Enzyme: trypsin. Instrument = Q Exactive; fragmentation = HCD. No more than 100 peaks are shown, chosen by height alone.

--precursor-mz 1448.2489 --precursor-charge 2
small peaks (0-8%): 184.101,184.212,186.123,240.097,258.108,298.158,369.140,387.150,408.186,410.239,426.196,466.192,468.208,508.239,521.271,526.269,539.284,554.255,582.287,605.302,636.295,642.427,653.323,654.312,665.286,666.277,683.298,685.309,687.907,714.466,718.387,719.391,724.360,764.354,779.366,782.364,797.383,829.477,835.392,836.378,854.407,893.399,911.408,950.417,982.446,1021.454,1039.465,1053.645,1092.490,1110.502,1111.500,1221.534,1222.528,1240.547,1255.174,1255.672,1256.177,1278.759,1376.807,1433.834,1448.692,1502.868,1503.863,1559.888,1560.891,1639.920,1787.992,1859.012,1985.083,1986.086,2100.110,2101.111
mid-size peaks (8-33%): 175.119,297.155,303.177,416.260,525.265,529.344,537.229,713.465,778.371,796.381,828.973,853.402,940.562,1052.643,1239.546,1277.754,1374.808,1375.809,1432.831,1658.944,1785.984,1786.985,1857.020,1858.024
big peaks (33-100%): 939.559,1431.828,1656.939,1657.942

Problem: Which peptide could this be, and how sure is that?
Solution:
- EQEPAQLN[Deamidated]GAAEPGAGPPQLPEALLLQR, probability 99%

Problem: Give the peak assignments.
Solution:
m/z 175.119: y1
m/z 303.177: y2
m/z 416.260: y3
m/z 529.344: y4
m/z 642.427: y5
m/z 713.465: y6
m/z 939.559: y8
m/z 1052.643: y9
m/z 1277.754: y11
m/z 1374.808: y12
m/z 1431.828: y13
m/z 1502.868: y14
m/z 1559.888: y15
m/z 1656.939: y16
m/z 828.973: y16^2
m/z 1785.984: y17
m/z 1857.020: y18
m/z 1985.083: y20
m/z 2100.110: y21
m/z 1255.174: y25^2
m/z 258.108: b2
m/z 387.150: b3
m/z 683.298: b6
m/z 796.381: b7
m/z 911.408: b8
m/z 1039.465: b10
m/z 1110.502: b11
m/z 1239.546: b12
m/z 1639.920: y16-NH3
m/z 240.097: b2-H2O
m/z 369.140: b3-H2O
m/z 466.192: b4-H2O
m/z 537.229: b5-H2O
m/z 665.286: b6-H2O
m/z 666.277: b6-NH3
m/z 778.371: b7-H2O
m/z 893.399: b8-H2O
m/z 950.417: b9-H2O
m/z 1021.454: b10-H2O
m/z 1092.490: b11-H2O
m/z 1221.534: b12-H2O
m/z 297.155: int(PAQ)
m/z 410.239: int(PAQL)
m/z 426.196: int(QEPA)
m/z 525.265: int(PAQLN[Deamidated])
m/z 582.287: int(PAQLN[Deamidated]G)
m/z 298.158: int(PAQ) M+1
m/z 526.269: int(PAQLN[Deamidated]) M+1
m/z 714.466: y6 M+1
m/z 797.383: b7 M+1
m/z 829.477: y16^2 M+1
m/z 940.562: y8 M+1
m/z 1053.645: y9 M+1
m/z 1111.500: b11 M+1
m/z 1222.528: b12-H2O M+1
m/z 1240.547: b12 M+1
m/z 1255.672: y25^2 M+1
m/z 1256.177: y25^2 M+2
m/z 1278.759: y11 M+1
m/z 1375.809: y12 M+1
m/z 1376.807: y12 M+2
m/z 1432.831: y13 M+1
m/z 1433.834: y13 M+2
m/z 1503.863: y14 M+1
m/z 1560.891: y15 M+1
m/z 1657.942: y16 M+1
m/z 1658.944: y16 M+2
m/z 1786.985: y17 M+1
m/z 1787.992: y17 M+2
m/z 1858.024: y18 M+1
m/z 1859.012: y18 M+2
m/z 1986.086: y20 M+1
m/z 2101.111: y21 M+1

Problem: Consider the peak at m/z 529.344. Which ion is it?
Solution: Peak at m/z 529.344, assigned y4: the last 4 residues (LLQR), charge 1+.

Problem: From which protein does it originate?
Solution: Alpha-1-syntrophin (SNTA1, Q13424), residues 58 to 85.

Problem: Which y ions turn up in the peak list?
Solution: y1, y2, y3, y4, y5, y6, y8, y9, y11, y12, y13, y14, y15, y16, y17, y18, y20, y21 and y25.